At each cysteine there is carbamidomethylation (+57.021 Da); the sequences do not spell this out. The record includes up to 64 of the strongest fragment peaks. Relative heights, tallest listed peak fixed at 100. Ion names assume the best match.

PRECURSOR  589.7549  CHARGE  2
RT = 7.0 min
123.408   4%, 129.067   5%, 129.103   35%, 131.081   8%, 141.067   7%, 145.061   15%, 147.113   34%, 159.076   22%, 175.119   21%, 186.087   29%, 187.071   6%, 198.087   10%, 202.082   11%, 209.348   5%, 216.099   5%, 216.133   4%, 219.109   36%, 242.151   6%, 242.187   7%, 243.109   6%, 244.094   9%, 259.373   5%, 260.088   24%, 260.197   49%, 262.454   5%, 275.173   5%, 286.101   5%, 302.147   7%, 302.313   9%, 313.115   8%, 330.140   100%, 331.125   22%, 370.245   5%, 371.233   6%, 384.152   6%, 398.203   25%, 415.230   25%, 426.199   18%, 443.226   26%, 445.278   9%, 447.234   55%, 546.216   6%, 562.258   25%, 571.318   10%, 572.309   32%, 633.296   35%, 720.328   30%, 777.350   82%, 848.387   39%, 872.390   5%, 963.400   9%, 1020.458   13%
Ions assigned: 175.119 [y1]; 447.234 [y4]; 562.258 [y5]; 633.296 [y6]; 720.328 [y7]; 777.350 [y8]; 848.387 [y9]; 159.076 [b2]; 216.099 [b3]; 331.125 [b4]; 546.216 [b7]; 141.067 [b2-H2O]; 198.087 [b3-H2O]; 313.115 [b4-H2O]; 384.152 [b5-H2O]; 131.081 [a2]; 244.094 [internal GDA]; 260.088 [internal SGD]
Likeliest peptide: ASGDAGSADGQSR (very high, 99%)
Chemical formula: C43H71N17O22
Mass error: -0.6 ppm
Matched intensity: 42%
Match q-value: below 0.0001
Source protein: Polymeric immunoglobulin receptor (Pigr, O70570)
Species: Mus musculus
Observed mass: 1177.495 Da

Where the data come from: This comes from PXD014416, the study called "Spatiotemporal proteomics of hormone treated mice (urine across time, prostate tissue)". The sample was sourced from Mus musculus. The sample: material: prostate; treatment: untreated; time: 8 weeks. Proteins were proteolysed with trypsin. The mass spectrometer used was Q Exactive, with HCD as the fragmentation method.